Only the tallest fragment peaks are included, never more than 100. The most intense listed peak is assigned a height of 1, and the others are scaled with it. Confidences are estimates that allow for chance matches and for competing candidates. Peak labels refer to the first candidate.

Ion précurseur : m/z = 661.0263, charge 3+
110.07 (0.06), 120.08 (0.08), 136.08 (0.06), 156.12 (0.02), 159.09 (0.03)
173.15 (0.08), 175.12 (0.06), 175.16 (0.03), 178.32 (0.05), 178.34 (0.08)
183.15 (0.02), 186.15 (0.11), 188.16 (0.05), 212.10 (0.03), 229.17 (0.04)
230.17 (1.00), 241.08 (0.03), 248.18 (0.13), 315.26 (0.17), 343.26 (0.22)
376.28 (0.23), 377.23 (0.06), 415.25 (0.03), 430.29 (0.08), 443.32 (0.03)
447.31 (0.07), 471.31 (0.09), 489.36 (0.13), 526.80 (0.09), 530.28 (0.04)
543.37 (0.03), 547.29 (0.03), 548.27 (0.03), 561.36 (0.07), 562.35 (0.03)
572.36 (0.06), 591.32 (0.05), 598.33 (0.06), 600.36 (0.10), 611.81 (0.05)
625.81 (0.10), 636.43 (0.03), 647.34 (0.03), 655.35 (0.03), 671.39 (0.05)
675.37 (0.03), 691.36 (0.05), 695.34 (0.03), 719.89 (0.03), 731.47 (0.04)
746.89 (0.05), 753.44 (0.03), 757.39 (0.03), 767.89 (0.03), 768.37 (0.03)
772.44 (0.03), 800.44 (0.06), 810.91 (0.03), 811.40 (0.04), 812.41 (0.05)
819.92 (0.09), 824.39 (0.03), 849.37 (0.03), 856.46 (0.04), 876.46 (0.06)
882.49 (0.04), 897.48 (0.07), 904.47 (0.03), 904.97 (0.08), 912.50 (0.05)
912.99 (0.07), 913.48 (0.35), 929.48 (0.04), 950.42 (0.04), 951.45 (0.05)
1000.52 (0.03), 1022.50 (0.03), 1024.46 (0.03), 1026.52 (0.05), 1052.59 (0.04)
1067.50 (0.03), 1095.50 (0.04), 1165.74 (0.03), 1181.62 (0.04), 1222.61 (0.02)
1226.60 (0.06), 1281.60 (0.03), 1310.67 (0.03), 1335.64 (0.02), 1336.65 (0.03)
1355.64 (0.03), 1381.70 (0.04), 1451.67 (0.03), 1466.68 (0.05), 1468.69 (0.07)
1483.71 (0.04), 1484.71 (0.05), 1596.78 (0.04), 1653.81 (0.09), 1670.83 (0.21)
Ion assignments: {"y1": 376.28, "y2": 447.31, "y3": 561.36, "y5": 731.47, "y6": 882.49, "y8": 1052.59, "y8++": 526.80, "y9++": 591.32, "y10": 1310.67, "y11++": 691.36, "y13++": 819.92, "b1": 343.26, "b2": 471.31, "b3": 600.36, "b4": 671.39, "b5": 800.44, "b6": 929.48, "b7": 1000.52, "y2-NH3": 430.29, "y13-H2O++": 810.91, "y13-NH3++": 811.40, "a1": 315.26, "a2": 443.32, "a3": 572.36, "a5": 772.44, "prec-NH3+++": 655.35, "tag ion": 230.17}
Suggested sequence: (tmt)-LQEAEEAVEAVNAK(tmt) and a sodium ion in place of a proton (+21.982 Da), position not fixed by the fragments [strong, 90%]
Protein: Myosin-7 (MYH7, P12883) | Protein positions: 1397-1410

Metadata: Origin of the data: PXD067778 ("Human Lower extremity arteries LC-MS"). Species: Homo sapiens. Experimental condition: material: lower extremity artery. Proteolytic enzyme: trypsin. Measured on TripleTOF 5600 (HCD).